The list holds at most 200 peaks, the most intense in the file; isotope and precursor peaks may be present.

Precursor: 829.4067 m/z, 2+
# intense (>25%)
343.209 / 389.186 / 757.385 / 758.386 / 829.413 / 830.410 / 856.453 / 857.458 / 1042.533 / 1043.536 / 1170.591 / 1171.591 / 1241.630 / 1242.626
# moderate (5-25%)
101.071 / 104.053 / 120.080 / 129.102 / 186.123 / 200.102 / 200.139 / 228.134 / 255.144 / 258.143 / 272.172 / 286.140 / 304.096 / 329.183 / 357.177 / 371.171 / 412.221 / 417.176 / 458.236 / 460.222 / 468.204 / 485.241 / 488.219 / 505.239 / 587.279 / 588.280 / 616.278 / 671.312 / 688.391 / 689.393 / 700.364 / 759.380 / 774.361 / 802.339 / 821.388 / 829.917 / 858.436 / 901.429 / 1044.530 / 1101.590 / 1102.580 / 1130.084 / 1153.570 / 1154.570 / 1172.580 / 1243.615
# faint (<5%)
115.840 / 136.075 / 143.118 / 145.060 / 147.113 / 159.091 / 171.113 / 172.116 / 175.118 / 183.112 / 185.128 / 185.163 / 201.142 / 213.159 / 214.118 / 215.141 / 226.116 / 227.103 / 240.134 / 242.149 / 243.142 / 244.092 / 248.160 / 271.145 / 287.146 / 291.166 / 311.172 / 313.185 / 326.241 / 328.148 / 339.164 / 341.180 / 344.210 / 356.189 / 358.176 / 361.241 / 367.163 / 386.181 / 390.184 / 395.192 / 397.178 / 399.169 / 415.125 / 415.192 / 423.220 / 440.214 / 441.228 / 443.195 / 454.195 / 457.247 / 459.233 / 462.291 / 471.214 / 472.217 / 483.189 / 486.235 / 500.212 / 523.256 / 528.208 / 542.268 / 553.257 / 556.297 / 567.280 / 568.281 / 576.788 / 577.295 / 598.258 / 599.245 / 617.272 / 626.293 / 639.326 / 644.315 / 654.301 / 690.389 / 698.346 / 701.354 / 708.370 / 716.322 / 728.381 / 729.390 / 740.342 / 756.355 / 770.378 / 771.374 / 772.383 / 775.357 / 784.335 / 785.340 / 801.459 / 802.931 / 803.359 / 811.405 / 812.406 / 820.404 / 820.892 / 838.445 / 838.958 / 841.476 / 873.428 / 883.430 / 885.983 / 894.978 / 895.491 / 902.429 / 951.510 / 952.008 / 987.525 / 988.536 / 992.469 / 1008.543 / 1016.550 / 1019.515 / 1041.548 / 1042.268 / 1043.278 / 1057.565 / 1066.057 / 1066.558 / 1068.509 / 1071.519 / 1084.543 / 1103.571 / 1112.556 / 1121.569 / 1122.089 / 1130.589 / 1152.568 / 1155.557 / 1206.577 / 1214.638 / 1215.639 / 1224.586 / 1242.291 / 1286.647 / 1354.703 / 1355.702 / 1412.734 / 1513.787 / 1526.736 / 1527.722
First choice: MN[Deamidated]GLAQWVGIEDAPR [very high, 98%]
Mods: deamidation on N2 | Theoretical neutral mass: 1656.7930 Da | Intensity explained: 56% | Source protein: Putative membrane protein (Celly_1318, F0RHA4) | Location: 53-67 | Protein's organism: Cellulophaga lytica | Precursor neutral mass: 1656.799 Da | Residues the ladder does not order: M1-G3
Fragment annotation:
101.071,immonium Q
104.053,immonium M
143.118,internal GL-CO
159.091,immonium W
171.113,internal GL
175.118,y1
185.128,internal LA
200.102,internal AQ
242.149,internal GLA
255.144,y2-NH3
272.172,y2
286.140,internal N[Deamidated]GL
287.146,internal N[Deamidated]GL iso1
304.096,b3
313.185,internal LAQ
343.209,y3
344.210,y3 iso1
357.177,internal N[Deamidated]GLA
386.181,internal AQW
389.186,a4
399.169,b4-H2O
417.176,b4
458.236,y4
460.222,a5
488.219,b5
576.788,y10-H2O++
577.295,y10-H2O++ iso1
587.279,y5
588.280,a6
599.245,b6-NH3
616.278,b6
700.364,y6
757.385,y7
758.386,y7 iso1
820.404,precursor-H2O++
820.892,precursor-NH3++
821.388,precursor-NH3++ iso1
838.445,y8-H2O
856.453,y8
857.458,y8 iso1
873.428,a8
901.429,b8
902.429,b8 iso1
1042.533,y9
1043.536,y9 iso1
1153.570,y10-NH3
1154.570,y10-NH3 iso1
1170.591,y10
1171.591,y10 iso1
1241.630,y11
1242.626,y11 iso1
1354.703,y12
1355.702,y12 iso1

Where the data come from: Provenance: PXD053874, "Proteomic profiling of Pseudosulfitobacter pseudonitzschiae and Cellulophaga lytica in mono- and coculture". Species in the dataset: Cellulophaga lytica and Pseudosulfitobacter pseudonitzschiae. The sample: material: cells from agar colonies; medium: RMAR agar (1.2% agar). Digest: trypsin. Setup: Orbitrap Exploris 480, HCD.